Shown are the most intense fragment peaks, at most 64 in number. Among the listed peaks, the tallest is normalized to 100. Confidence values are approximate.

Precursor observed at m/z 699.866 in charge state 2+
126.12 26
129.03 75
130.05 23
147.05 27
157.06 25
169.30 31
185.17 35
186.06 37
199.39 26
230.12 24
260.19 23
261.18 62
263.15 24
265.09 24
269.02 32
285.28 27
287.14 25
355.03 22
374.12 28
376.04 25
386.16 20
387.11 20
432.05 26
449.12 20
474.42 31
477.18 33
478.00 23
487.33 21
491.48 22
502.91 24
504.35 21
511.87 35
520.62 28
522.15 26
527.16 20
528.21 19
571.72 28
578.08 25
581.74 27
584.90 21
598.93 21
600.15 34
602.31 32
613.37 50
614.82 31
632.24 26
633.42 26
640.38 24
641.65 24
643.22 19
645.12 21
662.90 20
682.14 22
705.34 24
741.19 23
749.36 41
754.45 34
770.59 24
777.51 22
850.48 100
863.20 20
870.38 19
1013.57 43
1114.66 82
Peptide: VGQTYTFDIINK
Est. probability: 0.99
Alternatives: n/a
Chemical formula: C64H99N15O20; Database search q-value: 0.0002; Protein's organism: Ruminiclostridium cellulolyticum; Observed mass: 1397.717 Da; Residues the ladder does not order: V1-G2
Peak identities:
126.12 26 n/a
129.03 75 a2
130.05 23 n/a
147.05 27 y1
157.06 25 b2
169.30 31 n/a
185.17 35 n/a
186.06 37 n/a
199.39 26 n/a
230.12 24 n/a
260.19 23 n/a
261.18 62 y2
263.15 24 n/a
265.09 24 n/a
269.02 32 n/a
285.28 27 b3
287.14 25 n/a
355.03 22 n/a
374.12 28 y3
376.04 25 n/a
386.16 20 b4
387.11 20 n/a
432.05 26 n/a
449.12 20 n/a
474.42 31 n/a
477.18 33 n/a
478.00 23 n/a
487.33 21 y4
491.48 22 n/a
502.91 24 n/a
504.35 21 n/a
511.87 35 n/a
520.62 28 n/a
522.15 26 n/a
527.16 20 n/a
528.21 19 n/a
571.72 28 n/a
578.08 25 n/a
581.74 27 n/a
584.90 21 n/a
598.93 21 n/a
600.15 34 n/a
602.31 32 y5
613.37 50 n/a
614.82 31 n/a
632.24 26 b6-18
633.42 26 n/a
640.38 24 n/a
641.65 24 n/a
643.22 19 n/a
645.12 21 n/a
662.90 20 n/a
682.14 22 n/a
705.34 24 n/a
741.19 23 n/a
749.36 41 y6
754.45 34 n/a
770.59 24 n/a
777.51 22 n/a
850.48 100 y7
863.20 20 n/a
870.38 19 n/a
1013.57 43 y8
1114.66 82 y9

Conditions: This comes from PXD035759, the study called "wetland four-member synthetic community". Experimental condition: organism: Ruminiclostridium cellulolyticum + Desulfovibrio vulgaris + Methanospirillum hungatei + Methanosaeta concilii; strain: H10 + Hildenborough + JF-1 + GP6; material: cells (quad-culture cell pellet); medium: modified VM medium with 10 g/L cellulose. Cleavage enzyme: trypsin. Acquired on LTQ Orbitrap Elite with HCD. Fragment masses are of low resolution, good to about 0.5 m/z.